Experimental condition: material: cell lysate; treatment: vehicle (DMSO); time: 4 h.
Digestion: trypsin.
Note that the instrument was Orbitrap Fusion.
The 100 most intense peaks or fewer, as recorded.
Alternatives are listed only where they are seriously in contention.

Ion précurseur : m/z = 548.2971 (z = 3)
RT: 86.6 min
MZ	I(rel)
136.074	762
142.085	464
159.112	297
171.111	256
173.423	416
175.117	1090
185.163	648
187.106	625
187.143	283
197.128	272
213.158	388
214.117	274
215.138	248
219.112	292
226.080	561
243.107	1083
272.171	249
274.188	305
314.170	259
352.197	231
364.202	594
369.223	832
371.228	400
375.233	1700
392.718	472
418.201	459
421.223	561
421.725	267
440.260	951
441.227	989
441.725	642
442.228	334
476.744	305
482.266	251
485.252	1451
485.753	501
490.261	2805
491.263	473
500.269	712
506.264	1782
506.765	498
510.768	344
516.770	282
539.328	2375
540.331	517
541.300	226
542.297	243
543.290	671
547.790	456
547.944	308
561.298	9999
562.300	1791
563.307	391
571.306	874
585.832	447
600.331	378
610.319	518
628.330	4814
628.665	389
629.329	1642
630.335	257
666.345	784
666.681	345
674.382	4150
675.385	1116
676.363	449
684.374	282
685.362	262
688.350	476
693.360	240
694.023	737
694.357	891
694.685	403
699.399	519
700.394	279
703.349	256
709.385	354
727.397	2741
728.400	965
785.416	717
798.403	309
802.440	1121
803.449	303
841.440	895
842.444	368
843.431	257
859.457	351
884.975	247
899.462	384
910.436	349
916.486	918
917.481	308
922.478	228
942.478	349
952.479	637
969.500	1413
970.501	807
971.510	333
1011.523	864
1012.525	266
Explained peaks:
175.117 y1
274.188 y2
375.233 y3
490.261 y4
561.298 y5
674.382 y6
802.440 y7
916.486 y8
371.228 b3
500.269 b4
571.306 b5
628.330 b6
727.397 b7
364.202 b7(2+)
841.440 b8
421.223 b8(2+)
969.500 b9
485.252 b9(2+)
543.290 y5-H2O
785.416 y7-NH3
392.718 y7-H2O(2+)
899.462 y8-NH3
610.319 b6-H2O
709.385 b7-H2O
952.479 b9-NH3
476.744 b9-NH3(2+)
159.112 a1
600.331 a6
699.399 a7
542.297 p-H2O(3+)
214.117 int. VN
243.107 int. NQ
314.170 int. ALE
421.725 b8(2+) iso1
485.753 b9(2+) iso1
491.263 y4 iso1
562.300 y5 iso1
563.307 y5 iso2
629.329 b6 iso1
630.335 b6 iso2
675.385 y6 iso1
728.400 b7 iso1
803.449 y7 iso1
842.444 b8 iso1
917.481 y8 iso1
970.501 b9 iso1
971.510 b9 iso2
Putative IDs: {"K[Carboxymethyl]ALEAGVNQLADTVR": 0.75, "other": 0.25}
Precursor neutral mass: 1641.869 Da